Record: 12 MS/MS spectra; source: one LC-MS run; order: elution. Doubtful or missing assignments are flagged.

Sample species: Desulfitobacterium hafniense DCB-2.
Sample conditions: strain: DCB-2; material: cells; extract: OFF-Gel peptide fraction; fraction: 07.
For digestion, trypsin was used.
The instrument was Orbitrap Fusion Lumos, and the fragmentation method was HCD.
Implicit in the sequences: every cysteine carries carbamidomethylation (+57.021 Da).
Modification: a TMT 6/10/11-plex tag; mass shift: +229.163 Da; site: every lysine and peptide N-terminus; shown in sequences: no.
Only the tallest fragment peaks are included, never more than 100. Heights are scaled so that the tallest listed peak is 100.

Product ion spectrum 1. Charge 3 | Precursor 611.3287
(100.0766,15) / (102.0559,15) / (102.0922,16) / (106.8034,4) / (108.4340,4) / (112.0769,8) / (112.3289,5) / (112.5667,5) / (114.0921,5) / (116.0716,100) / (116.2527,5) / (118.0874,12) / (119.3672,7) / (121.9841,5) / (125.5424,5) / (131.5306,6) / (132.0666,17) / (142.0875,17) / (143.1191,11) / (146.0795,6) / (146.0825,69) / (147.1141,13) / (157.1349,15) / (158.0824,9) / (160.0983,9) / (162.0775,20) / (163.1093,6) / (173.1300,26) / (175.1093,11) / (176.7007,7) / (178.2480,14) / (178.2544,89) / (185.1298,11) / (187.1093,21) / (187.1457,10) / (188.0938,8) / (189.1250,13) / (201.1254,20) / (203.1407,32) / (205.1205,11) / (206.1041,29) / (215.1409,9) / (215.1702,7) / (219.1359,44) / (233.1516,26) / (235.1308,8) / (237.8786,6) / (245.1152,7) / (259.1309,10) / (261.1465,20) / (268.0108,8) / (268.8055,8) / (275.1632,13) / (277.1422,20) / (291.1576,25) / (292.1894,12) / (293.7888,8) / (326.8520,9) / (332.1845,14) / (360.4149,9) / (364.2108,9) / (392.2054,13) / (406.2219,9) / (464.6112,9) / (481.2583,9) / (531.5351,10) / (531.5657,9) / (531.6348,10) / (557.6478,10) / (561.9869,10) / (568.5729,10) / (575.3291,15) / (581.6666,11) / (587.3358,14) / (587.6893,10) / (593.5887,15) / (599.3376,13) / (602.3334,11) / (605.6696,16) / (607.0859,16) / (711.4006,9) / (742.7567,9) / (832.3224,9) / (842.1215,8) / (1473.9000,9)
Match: unidentified

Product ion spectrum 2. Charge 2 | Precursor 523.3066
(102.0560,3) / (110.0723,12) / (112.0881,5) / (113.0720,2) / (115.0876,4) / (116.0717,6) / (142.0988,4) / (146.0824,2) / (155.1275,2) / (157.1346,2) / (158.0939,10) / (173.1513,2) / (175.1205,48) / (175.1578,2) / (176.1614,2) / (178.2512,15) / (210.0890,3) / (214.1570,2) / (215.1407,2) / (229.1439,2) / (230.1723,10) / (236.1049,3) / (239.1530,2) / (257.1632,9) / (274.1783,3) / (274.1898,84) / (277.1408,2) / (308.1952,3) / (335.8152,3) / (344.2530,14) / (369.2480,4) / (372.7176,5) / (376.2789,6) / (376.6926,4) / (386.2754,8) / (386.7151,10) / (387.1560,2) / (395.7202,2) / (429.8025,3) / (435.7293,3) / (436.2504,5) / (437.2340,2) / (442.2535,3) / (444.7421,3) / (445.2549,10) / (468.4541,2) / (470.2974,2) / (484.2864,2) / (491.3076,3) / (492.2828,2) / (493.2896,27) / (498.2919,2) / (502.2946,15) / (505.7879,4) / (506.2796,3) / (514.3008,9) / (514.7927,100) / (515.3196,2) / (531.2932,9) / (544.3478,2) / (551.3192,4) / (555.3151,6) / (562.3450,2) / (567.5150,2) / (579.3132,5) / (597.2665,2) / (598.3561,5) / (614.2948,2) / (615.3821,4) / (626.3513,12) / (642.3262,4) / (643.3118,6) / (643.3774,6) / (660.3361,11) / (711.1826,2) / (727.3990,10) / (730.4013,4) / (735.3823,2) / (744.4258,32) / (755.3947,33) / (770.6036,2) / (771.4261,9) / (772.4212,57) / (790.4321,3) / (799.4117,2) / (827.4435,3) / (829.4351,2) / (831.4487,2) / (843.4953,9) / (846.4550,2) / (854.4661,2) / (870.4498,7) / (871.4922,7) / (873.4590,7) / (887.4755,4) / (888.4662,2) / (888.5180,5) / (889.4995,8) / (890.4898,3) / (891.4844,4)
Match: REGAEVR
Match probability: 40%
Assigned peaks:
prec-17(2+) 514.79
y2 274.19
b5 772.42
y1 175.12
b5-17 755.39
a5 744.43
b4-17 626.35
y6 660.34
y1-17 158.09
b5(2+) 386.72
tag ion 230.17
y5 531.29
a6 843.50
y2-17 257.16
prec-18(2+) 514.30
b1 386.28
b6 871.49
b4 643.38
y6-17 643.31
b3-17 555.32
R-17 immonium 112.09
b6(2+) 436.25
a4 615.38
y6-18 642.33
E immonium 102.06
b6-17 854.47
b2-17 498.29
a3 544.35
internal-EGAE 387.16
b2 515.32

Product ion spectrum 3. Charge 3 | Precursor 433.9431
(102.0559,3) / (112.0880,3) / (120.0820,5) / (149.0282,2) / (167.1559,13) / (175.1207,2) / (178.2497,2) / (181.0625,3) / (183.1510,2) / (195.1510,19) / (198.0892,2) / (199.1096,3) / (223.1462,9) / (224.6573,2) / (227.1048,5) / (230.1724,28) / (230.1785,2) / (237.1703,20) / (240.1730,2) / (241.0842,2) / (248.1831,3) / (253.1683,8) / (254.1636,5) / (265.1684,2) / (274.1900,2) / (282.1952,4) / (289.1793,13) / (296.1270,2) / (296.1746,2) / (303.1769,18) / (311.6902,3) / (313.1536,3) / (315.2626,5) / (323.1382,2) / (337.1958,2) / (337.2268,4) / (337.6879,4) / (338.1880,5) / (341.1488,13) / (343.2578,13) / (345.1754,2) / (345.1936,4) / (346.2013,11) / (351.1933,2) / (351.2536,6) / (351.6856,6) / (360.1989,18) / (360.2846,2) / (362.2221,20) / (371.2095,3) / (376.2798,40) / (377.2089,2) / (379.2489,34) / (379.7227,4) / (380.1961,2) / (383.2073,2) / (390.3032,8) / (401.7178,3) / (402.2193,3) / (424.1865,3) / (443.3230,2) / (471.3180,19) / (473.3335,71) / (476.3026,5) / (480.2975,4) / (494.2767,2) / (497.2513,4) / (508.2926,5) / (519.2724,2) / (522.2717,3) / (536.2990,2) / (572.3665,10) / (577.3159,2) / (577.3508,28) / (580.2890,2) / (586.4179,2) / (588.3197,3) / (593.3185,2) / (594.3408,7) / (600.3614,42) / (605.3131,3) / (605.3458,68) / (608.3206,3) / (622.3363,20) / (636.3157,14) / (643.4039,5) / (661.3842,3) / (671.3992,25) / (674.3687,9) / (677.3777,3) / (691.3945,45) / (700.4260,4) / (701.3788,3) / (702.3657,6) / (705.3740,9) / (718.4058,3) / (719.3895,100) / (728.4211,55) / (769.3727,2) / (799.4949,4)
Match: unidentified

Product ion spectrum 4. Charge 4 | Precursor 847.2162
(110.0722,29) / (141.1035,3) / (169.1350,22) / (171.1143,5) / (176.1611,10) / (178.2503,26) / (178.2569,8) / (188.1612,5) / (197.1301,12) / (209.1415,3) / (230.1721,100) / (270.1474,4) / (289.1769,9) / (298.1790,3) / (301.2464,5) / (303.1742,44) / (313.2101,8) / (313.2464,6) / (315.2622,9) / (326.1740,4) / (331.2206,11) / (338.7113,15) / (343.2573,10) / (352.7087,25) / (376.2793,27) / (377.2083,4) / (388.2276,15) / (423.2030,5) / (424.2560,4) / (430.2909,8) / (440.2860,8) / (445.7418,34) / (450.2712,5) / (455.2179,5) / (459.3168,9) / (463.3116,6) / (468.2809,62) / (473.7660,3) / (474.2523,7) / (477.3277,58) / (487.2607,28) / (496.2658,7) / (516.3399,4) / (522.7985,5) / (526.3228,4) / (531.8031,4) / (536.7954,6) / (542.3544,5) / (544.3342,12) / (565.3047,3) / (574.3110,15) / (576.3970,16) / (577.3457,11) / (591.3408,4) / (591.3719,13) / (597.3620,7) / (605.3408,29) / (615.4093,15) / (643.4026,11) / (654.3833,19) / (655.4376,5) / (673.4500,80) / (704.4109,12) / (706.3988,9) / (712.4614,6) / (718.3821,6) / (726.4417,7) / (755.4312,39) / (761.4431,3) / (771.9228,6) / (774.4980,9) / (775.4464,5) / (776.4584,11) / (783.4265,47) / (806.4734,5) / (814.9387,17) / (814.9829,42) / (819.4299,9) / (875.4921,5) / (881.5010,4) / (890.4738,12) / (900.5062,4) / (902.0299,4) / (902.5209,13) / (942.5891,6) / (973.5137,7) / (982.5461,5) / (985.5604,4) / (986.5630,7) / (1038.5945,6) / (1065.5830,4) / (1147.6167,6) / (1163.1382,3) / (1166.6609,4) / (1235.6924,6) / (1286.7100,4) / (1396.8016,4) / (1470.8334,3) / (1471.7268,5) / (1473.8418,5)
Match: unassigned

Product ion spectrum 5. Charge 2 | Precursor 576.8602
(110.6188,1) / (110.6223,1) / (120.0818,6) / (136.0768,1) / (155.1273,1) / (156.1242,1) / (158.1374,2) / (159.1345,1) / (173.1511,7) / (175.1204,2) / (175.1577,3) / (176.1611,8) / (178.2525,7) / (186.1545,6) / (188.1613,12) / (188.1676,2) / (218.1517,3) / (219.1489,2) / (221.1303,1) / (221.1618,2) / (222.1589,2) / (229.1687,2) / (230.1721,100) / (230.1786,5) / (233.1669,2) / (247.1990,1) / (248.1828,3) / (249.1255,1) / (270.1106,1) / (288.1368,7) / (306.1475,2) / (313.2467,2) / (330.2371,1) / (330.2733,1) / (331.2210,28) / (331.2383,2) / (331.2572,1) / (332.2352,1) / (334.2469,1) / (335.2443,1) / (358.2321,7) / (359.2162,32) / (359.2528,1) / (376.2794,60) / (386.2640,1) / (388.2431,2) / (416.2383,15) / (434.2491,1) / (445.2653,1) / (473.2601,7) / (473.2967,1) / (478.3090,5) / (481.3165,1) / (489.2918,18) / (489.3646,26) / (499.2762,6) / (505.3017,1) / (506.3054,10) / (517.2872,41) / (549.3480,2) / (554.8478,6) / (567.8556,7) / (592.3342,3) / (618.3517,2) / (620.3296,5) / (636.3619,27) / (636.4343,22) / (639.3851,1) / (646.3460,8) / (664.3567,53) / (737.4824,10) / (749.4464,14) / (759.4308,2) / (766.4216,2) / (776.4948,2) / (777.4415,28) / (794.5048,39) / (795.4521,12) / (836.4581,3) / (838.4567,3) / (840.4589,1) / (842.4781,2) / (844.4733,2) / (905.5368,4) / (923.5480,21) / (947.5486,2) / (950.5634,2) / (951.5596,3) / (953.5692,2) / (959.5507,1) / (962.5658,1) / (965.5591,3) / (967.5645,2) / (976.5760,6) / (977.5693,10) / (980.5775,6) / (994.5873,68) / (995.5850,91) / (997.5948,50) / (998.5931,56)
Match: none found

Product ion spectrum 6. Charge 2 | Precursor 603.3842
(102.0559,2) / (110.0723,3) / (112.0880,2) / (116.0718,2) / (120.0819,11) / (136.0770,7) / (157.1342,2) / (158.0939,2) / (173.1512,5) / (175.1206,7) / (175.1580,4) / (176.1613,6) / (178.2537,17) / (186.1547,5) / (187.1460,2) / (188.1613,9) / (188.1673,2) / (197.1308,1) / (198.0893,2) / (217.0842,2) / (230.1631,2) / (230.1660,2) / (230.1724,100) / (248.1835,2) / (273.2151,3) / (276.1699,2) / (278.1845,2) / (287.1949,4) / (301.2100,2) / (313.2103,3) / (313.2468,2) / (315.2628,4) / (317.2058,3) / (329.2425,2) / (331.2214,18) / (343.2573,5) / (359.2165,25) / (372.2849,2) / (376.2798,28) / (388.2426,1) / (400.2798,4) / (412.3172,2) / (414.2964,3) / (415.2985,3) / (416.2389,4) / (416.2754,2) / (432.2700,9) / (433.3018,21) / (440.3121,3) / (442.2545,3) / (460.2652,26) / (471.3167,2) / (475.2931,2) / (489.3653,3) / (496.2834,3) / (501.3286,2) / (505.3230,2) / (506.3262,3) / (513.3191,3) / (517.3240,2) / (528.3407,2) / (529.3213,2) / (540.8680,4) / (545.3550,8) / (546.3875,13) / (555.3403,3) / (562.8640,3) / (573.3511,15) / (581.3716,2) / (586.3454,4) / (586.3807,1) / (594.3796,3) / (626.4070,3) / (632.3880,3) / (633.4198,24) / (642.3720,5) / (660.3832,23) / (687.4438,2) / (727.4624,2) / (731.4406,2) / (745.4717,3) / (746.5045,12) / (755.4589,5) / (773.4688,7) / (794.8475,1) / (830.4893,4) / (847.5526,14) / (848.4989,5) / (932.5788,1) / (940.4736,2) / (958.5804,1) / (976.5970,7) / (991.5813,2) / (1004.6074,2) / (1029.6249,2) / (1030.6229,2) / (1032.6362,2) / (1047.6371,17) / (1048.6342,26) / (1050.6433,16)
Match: ETISLGK
Match probability: 90%
Mods: only the fixed ones
Chemical formula: C48[13C]8H98N10[15N]2O16
Calculated mass: 1204.7433 Da
Share of listed intensity explained: 57%
Assigned peaks:
tag ion 230.17
y1 376.28
b2 460.27
b1 359.22
y4 633.42
b4 660.38
y2 433.30
a1 331.22
b3 573.35
y6 847.55
y3 546.39
y5 746.50
a2 432.27
a3 545.36
b5 773.47
b5-18 755.46
b4-18 642.37
b6 830.49
prec-18(2+) 594.38
a5 745.47
a4 632.39
b3-18 555.34
b2-18 442.25
E immonium 102.06
y2-17 416.28

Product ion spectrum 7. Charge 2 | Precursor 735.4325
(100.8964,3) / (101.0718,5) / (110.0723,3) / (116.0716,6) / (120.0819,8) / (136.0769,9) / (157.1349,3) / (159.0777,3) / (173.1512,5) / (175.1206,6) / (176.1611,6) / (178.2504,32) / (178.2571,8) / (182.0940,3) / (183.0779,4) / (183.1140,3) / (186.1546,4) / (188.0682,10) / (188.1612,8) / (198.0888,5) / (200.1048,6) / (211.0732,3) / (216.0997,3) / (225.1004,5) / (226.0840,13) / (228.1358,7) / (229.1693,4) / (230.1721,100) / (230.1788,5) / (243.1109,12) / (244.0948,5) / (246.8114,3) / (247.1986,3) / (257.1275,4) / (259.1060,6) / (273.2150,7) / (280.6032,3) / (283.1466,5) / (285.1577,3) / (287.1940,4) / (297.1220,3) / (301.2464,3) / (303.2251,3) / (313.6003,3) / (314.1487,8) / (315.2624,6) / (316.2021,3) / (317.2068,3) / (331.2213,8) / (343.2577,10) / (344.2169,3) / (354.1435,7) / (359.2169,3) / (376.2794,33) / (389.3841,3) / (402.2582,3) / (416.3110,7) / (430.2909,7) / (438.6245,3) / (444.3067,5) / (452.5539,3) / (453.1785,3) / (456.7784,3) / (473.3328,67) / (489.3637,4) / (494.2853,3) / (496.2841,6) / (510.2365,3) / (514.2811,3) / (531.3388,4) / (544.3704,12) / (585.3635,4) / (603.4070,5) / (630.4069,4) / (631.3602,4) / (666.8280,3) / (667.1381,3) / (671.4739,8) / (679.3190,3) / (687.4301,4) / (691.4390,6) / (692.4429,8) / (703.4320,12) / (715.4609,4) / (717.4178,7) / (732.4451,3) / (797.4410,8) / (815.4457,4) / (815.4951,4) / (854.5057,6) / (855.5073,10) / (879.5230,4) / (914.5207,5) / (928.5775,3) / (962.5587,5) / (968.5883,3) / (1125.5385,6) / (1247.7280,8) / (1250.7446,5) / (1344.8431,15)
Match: TIM[+15.9949]FENLK
Match probability: 90%
Mods: oxidation on M3
Chemical formula: C61[13C]8H114N12[15N]2O18S
Calculated mass: 1468.8365 Da
Share of listed intensity explained: 27%
Assigned peaks:
tag ion 230.17
y1 376.28
prec-64(2+) 703.43
F immonium 120.08
b1 331.22
a2 416.31
y3 603.41
b2 444.31
y6-64 962.56
y2 489.36
y5 879.52
a1 303.23
y4 732.45

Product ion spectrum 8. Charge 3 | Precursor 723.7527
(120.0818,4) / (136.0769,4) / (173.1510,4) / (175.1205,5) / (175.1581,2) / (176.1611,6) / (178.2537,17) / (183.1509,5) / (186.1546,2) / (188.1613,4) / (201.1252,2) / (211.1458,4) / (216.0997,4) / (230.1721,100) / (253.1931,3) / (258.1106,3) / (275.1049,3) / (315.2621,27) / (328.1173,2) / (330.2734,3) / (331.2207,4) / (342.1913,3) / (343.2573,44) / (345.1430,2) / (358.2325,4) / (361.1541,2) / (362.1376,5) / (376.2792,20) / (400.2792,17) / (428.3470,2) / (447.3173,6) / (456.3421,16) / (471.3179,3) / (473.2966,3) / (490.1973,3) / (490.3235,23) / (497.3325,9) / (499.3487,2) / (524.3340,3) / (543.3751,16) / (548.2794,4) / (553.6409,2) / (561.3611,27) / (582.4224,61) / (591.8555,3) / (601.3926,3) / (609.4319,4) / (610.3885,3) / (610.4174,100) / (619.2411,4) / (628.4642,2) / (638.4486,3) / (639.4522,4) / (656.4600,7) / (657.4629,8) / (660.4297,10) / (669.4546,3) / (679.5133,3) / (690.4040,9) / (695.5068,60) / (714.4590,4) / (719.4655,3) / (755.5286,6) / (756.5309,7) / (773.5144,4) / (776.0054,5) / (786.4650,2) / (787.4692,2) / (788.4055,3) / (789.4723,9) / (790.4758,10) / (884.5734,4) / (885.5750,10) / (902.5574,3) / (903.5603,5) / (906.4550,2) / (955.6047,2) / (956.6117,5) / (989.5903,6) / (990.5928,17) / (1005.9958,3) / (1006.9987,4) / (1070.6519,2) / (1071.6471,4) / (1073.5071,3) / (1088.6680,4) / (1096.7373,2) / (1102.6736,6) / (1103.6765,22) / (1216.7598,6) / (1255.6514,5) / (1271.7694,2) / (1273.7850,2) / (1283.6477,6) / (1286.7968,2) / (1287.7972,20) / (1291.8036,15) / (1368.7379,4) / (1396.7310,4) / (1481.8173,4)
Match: no reliable match

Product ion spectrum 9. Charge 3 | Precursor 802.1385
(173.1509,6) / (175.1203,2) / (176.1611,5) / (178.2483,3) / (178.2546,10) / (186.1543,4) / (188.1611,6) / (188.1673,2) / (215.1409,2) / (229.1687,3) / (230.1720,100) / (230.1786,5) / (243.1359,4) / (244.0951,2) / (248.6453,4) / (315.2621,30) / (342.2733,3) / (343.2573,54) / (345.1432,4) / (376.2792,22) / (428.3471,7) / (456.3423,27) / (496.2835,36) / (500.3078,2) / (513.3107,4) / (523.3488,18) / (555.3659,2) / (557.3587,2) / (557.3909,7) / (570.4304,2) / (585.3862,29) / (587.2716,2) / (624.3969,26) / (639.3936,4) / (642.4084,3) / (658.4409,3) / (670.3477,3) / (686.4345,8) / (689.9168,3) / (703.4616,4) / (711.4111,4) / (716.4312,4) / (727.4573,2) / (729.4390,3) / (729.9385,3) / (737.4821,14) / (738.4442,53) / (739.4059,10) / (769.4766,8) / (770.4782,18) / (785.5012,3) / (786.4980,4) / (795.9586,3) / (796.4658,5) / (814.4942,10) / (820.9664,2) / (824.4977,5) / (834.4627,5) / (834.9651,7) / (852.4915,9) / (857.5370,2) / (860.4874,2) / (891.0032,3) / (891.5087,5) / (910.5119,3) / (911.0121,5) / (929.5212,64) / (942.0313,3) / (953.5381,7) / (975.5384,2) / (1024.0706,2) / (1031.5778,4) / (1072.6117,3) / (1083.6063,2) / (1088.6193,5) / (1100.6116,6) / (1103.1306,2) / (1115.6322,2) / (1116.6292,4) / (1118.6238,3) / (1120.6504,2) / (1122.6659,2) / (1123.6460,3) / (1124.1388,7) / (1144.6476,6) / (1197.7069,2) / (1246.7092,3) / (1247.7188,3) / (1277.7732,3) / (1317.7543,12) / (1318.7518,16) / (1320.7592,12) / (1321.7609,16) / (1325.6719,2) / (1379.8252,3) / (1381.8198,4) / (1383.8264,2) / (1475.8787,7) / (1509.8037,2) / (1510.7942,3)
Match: no reliable match

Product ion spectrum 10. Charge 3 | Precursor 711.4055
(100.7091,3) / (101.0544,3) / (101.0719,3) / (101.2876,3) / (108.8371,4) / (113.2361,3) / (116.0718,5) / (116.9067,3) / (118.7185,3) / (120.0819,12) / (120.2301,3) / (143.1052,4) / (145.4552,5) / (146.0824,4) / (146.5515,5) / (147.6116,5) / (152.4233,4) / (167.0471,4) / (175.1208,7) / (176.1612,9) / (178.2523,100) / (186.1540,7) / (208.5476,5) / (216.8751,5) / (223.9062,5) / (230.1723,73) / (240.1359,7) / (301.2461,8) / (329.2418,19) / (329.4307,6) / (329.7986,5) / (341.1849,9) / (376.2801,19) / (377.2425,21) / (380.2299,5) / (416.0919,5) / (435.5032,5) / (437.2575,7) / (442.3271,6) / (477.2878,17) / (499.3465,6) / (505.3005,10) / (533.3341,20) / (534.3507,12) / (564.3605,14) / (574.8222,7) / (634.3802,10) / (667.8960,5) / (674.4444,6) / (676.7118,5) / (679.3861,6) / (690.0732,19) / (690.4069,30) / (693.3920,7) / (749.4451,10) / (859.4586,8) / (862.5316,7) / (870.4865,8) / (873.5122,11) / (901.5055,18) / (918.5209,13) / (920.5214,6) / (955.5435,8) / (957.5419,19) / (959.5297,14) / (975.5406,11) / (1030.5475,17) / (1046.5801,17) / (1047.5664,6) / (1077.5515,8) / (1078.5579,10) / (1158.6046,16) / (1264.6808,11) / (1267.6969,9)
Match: not identified

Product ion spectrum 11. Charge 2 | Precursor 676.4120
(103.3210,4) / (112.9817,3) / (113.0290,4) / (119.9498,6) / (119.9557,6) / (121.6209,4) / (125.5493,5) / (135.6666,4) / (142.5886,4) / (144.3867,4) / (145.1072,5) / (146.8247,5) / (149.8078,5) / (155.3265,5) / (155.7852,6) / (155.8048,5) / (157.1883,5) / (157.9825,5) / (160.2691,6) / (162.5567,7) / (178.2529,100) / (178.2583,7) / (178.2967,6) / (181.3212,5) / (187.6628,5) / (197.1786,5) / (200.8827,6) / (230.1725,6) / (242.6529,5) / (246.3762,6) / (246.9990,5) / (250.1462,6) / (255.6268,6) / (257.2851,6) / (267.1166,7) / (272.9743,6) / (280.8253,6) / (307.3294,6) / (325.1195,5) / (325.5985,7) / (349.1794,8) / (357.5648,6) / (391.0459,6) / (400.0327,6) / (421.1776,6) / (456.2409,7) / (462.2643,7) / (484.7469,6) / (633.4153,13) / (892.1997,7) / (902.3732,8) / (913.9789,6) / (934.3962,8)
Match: no confident match

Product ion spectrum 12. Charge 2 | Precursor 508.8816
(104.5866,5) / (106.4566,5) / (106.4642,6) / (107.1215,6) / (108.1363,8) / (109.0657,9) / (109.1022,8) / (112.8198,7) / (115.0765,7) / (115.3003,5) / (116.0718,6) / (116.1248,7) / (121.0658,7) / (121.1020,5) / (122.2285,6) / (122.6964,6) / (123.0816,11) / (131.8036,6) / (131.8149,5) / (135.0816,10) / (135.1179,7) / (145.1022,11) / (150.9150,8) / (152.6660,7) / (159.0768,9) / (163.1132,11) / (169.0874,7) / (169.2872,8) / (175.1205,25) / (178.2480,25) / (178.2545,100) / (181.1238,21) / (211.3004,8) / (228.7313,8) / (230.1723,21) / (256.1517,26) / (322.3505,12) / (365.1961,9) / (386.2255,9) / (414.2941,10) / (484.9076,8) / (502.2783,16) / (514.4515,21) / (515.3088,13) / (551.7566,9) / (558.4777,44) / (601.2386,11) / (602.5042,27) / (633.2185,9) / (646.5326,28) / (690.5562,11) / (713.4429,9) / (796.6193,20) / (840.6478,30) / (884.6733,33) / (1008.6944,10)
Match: not identified